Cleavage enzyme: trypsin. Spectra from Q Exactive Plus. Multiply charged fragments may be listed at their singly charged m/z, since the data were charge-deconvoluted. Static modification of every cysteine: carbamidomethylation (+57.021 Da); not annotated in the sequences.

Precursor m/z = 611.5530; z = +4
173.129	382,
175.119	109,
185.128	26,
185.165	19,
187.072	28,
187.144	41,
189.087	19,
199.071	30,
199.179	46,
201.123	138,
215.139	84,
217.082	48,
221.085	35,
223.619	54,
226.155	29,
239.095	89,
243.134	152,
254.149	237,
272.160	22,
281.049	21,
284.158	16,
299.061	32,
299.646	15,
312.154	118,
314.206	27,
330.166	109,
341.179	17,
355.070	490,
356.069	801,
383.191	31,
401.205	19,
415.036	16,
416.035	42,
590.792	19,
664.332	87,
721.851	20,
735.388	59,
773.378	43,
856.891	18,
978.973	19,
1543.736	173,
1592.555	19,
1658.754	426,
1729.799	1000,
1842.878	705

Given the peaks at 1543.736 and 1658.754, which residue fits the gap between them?
A residue mass of 115.027, that of aspartate (D), matches the observed gap of 115.018.

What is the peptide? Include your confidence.
GTIESILADTDFMKADEQFRR
Est. probability: 0.99

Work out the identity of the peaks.
internal-SI-CO (173.13), y1 (175.12), internal-LA (185.13), internal-AD (187.07), internal-TI-CO (187.14), internal-ES-CO (189.09), internal-ES-H2O (199.07), internal-SI (201.12), internal-TI (215.14), internal-ES (217.08), internal-IE (243.13), b3-H2O (254.15), b3 (272.16), internal-IES-H2O (312.15), internal-SIL (314.21), internal-IES (330.17), b4-H2O (383.19), b4 (401.21), y9 2+ (590.79), y10 2+ (664.33), y11 2+ (721.85), y5 (735.39), y14-NH3 2+ (856.89), y12 (1543.74), y13 (1658.75), y14 (1729.80), y15 (1842.88)